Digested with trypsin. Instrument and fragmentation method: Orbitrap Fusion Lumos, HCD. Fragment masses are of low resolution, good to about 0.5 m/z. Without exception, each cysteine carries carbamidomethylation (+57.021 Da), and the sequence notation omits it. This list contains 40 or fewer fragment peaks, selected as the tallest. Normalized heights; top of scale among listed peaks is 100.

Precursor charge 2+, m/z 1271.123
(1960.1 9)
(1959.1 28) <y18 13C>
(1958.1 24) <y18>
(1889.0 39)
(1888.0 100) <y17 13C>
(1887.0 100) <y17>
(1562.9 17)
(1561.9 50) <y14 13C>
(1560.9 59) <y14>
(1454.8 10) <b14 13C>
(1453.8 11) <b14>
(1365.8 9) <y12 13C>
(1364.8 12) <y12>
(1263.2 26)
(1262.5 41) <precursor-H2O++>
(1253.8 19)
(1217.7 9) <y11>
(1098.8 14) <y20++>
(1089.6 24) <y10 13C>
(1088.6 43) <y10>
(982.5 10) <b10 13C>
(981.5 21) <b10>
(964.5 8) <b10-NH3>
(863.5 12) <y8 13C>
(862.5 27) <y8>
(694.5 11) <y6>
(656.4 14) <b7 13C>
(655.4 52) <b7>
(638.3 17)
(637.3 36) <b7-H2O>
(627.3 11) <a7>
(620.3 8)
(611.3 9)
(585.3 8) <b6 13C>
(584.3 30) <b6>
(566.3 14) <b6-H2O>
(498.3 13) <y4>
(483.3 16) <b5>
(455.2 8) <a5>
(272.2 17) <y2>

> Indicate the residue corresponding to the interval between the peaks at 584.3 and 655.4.
The gap equals 71.1 and corresponds to alanine (A), which has a residue mass of 71.0.

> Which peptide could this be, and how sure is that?
  NSGSHTAPTQPVFEPEPAPVPEPR (almost certain, 99%)

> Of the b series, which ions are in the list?
b5, b6, b7, b10 and b14.

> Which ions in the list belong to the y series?
y2, y4, y6, y8, y10, y11, y12, y14, y17, y18 and y20.

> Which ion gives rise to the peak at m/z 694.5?
For m/z 694.5, the assignment is y6: the last 6 residues (PVPEPR), charge 1+.

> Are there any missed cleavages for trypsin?
There are none.